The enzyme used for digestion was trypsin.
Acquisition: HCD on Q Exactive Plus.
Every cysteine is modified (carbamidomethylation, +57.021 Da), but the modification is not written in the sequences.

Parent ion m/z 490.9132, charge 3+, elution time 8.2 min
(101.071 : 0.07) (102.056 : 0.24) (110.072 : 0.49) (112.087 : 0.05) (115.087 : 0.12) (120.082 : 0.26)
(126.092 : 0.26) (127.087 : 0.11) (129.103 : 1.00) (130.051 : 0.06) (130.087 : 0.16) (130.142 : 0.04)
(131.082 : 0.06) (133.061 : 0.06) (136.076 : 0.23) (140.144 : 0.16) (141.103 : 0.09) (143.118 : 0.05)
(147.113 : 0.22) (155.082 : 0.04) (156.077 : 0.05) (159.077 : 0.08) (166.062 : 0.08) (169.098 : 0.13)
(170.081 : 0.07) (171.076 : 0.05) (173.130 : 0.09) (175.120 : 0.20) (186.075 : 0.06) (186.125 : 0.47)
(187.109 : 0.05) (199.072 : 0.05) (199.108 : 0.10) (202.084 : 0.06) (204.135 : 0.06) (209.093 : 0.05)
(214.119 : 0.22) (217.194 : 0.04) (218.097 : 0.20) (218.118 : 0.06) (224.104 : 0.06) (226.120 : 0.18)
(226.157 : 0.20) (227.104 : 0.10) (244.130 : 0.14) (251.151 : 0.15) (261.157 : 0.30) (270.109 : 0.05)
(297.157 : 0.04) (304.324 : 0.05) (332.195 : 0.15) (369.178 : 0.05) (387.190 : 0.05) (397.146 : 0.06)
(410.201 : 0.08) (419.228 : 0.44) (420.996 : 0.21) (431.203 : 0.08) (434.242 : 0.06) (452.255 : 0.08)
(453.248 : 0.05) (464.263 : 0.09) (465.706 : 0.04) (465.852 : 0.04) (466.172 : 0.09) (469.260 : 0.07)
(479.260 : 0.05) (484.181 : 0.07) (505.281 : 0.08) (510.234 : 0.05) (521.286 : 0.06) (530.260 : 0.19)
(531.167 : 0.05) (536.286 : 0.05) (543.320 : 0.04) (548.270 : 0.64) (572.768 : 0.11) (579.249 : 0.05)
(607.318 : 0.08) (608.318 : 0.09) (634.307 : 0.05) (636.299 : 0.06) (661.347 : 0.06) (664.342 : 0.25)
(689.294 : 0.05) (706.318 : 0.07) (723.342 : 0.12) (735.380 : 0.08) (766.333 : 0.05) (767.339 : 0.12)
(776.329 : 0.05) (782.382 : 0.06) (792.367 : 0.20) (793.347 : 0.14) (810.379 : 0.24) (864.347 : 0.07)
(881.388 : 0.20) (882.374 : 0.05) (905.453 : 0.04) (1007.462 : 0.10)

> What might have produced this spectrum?
NVIHGSDSIESANK
Match confidence: almost certain

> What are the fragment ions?
102.056 imm E, 110.072 imm H, 129.103 y1-H2O, 130.087 y1-NH3, 131.082 y2 2+, 147.113 y1, 186.125 a2, 214.119 b2, 244.130 y2-NH3, 261.157 y2, 332.195 y3, 397.146 internal HGSD, 419.228 y4, 464.263 b4, 521.286 b5, 530.260 y5-H2O, 548.270 y5, 572.768 y11 2+, 608.318 b6, 661.347 y6, 706.318 b7-NH3, 723.342 b7, 782.382 a8, 792.367 b8-H2O, 793.347 b8-NH3, 810.379 b8, 905.453 b9-H2O, 1007.462 y10